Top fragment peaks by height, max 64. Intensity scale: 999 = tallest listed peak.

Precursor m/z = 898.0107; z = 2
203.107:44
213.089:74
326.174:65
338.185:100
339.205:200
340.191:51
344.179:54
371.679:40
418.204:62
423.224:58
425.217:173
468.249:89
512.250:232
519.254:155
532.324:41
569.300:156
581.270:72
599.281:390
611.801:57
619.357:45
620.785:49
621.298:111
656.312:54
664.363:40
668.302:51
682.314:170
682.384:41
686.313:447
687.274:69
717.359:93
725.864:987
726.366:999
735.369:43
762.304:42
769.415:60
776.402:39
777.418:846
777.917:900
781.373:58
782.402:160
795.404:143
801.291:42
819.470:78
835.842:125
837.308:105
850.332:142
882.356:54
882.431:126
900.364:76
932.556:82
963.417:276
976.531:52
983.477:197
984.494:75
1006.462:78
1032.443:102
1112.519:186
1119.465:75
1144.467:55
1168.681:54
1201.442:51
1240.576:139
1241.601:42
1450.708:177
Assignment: IKPC[Propionamide]NHVLSLSFPIR (confidence 75%)
Ion assignments: 532.324 y4, 619.357 y5, 819.470 y7, 932.556 y8, 1168.681 y10, 777.418 y13²⁺, 976.531 b8, 423.224 b7-H2O²⁺, 777.917 y13²⁺+i

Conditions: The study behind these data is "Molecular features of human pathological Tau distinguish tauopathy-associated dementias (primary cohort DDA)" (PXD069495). Sample from Homo sapiens. Sample conditions: material: cerebral cortex; clinical group: chronic traumatic encephalopathy; extract: sarkosyl-insoluble fraction. Proteins were proteolysed with trypsin. These spectra were measured on timsTOF Pro.